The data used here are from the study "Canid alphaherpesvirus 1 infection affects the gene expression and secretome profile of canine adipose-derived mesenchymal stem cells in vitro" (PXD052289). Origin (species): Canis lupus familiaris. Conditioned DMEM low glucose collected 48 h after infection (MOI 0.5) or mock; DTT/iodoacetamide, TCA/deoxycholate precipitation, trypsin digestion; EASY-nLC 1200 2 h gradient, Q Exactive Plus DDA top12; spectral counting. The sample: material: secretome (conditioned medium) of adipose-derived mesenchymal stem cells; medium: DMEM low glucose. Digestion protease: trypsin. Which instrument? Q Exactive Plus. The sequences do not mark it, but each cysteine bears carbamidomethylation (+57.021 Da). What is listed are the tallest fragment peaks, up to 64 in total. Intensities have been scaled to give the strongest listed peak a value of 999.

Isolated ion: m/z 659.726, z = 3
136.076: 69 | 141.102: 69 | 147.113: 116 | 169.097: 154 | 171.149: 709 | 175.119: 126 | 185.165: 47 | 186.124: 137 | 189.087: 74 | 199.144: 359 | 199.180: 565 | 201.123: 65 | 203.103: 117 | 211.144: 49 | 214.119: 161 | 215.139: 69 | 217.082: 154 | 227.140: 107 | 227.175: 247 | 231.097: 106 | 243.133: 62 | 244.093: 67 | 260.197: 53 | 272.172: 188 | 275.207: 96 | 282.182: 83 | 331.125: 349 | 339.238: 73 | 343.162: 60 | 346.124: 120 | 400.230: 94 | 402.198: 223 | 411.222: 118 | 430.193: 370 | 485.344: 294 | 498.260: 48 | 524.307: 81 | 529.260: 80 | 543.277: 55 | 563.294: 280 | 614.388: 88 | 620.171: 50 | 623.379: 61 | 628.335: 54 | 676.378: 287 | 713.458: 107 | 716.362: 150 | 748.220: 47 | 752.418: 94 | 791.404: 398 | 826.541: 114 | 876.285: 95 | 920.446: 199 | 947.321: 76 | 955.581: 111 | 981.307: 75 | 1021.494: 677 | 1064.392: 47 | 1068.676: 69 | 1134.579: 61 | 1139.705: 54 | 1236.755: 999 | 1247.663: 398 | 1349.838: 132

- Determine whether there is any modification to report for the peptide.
  No modifications to list.

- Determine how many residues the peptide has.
  18 residues in total.

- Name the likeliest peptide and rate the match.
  {"VVSENVIPALELVEPIKK": "high, 99%"}

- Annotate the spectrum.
  y11 at 1236.755; a2 at 171.149; int. VSEN at 430.193; b2 at 199.144; int. SEN at 331.125; y4 at 485.344; y12 at 1349.838; int. PALE at 411.222; y1 at 147.113; y7 at 826.541; y8 at 955.581; y6 at 713.458; y2 at 275.207; y5 at 614.388; int. IPA at 282.182; int. PALEL at 524.307; b5 at 529.260; int. PIK at 339.238; y9 at 1068.676; int. PALELV at 623.379; int. ENV at 343.162; b6 at 628.335; y10 at 1139.705

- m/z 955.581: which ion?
  m/z 955.581 is labelled y8, which refers to the last 8 residues (ELVEPIKK), charge 1+.